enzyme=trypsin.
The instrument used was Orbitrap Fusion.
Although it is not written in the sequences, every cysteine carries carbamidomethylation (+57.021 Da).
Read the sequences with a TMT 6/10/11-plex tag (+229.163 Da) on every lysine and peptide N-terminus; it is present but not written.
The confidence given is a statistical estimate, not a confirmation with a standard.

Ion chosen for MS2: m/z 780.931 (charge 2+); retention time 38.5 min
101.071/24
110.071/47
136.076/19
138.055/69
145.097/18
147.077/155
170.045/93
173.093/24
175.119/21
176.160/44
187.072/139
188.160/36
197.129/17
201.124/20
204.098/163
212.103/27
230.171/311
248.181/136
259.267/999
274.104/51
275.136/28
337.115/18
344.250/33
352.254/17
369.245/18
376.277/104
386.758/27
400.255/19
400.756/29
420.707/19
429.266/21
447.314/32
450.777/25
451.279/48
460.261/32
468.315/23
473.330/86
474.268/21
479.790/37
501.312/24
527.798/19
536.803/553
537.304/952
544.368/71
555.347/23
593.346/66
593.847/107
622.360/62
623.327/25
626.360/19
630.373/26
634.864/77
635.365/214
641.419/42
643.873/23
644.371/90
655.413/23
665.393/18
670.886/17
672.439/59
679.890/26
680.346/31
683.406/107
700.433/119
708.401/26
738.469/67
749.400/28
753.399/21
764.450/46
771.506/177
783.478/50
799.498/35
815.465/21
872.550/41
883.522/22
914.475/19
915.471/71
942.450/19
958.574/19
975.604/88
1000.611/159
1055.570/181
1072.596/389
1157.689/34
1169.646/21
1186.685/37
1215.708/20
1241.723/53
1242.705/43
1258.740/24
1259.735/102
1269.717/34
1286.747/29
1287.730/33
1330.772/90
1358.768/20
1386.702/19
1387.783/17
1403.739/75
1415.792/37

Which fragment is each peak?
y1 147.077, y2 204.098, y3 275.136, b4 700.433, b5 799.498, b6 2+ 450.777, b8 1072.596, b8 2+ 536.803, b9 2+ 593.346, b10 2+ 643.873, y2-NH3 187.072, b2-NH3 468.315, b3-NH3 555.347, b4-NH3 683.406, b6-NH3 883.522, b8-NH3 1055.570, b8-H2O 2+ 527.798, b10-H2O 2+ 634.864, a4 672.439, a5 771.506, int(TGN(deam)) 274.104, imm(Q) 101.071, cleaved tag 230.171

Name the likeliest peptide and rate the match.
RVSQVTGN(deam)LTAGQ
Certainty: confident, 98%

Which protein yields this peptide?
Uncharacterized protein YhcB (yhcB, P54586), residues 164 to 176.